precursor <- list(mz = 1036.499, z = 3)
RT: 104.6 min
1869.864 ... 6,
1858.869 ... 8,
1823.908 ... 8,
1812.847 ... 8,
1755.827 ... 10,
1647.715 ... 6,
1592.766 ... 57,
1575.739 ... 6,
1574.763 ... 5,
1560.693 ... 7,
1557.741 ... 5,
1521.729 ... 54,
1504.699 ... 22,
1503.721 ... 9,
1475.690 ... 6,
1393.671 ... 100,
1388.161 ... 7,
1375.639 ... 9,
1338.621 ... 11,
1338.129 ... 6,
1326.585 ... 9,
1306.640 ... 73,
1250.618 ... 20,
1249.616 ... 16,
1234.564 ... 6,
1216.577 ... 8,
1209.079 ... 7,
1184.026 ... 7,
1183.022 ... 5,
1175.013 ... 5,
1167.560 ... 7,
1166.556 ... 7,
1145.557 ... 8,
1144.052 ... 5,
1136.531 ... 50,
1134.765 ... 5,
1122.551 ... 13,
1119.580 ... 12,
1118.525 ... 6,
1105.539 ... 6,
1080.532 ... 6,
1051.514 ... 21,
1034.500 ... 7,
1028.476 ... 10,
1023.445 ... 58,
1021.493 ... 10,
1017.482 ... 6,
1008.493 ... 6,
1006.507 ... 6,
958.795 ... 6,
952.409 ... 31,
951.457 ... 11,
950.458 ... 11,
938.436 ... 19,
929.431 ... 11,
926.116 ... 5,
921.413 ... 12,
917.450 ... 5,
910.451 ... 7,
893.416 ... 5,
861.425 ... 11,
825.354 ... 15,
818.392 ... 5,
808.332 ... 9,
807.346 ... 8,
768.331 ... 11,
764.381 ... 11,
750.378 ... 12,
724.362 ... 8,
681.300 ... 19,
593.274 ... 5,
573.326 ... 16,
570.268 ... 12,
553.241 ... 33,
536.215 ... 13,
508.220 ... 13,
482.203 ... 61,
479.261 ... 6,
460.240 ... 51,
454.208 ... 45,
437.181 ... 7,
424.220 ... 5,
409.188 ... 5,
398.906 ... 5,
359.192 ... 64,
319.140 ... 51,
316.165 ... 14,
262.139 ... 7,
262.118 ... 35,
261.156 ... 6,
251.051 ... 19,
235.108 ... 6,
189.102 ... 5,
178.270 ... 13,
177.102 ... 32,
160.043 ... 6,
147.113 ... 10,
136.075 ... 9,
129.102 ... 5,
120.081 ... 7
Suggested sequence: FSVVC[Carbamidomethyl]VEK[Carbamidomethyl]LMPLSSFC[Carbamidomethyl]SAFHQATYNK
P(correct): 35%
Lower-ranked matches: n/a
Matched peaks:
* 120.081 = imm F
* 129.102 = y1-H2O
* 136.075 = imm Y
* 147.113 = y1
* 235.108 = b2
* 261.156 = y2
* 316.165 = b3-H2O
* 424.220 = y3
* 593.274 = b5
* 724.362 = y6
* 861.425 = y7
* 929.431 = y16++
* 1006.507 = b8
* 1008.493 = y8
* 1119.580 = b9
* 1144.052 = y19++
* 1166.556 = y10
* 1167.560 = y10 13C
* 1249.616 = y21-NH3++
* 1250.618 = b10
* 1326.585 = y11
* 1338.129 = y22++
* 1338.621 = y22++ 13C
* 1560.693 = y13
* 1647.715 = y14

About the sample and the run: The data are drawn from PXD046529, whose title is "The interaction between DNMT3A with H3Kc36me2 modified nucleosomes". This one is from Homo sapiens. Sample conditions: material: recombinant DNMT3A1 (1-427) in complex with H3Kc36me2 nucleosomes; treatment: EDC/sulfo-NHS cross-linking; extract: gel bands above DNMT3A1 1-427, tryptic digest. The digestion used trypsin. Acquired on Orbitrap Fusion Lumos.